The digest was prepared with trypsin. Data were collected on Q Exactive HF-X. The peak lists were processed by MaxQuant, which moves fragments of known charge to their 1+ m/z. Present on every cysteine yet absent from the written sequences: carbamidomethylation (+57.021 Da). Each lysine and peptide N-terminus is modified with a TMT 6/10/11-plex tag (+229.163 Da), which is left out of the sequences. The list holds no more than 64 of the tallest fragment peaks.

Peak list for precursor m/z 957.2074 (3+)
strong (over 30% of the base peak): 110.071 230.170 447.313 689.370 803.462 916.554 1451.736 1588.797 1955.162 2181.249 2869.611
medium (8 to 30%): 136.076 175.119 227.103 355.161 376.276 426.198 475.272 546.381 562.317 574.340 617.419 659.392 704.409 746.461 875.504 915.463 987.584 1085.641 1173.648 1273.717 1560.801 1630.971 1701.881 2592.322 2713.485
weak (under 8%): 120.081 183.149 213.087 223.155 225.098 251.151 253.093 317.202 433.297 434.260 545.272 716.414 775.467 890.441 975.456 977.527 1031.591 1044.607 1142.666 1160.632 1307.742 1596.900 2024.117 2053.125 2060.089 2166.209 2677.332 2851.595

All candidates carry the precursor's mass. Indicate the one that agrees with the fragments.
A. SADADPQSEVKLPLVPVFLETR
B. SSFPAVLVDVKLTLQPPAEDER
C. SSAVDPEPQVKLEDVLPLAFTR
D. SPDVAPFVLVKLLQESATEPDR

The answer is C.

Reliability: almost certain
Fragment matches:
120.081  immonium F
175.119  y1
230.170  cleaved tag
317.202  b1
355.161  int(EPQ)
475.272  b3
574.340  b4
689.370  b5
704.409  y6
915.463  b7
916.554  y8
977.527  b14^2+
1031.591  y9
1160.632  y10
1273.717  y11
1596.900  b11
1630.971  y12
1955.162  y15
2053.125  b15
2166.209  b16
2181.249  y17
2869.611  precursor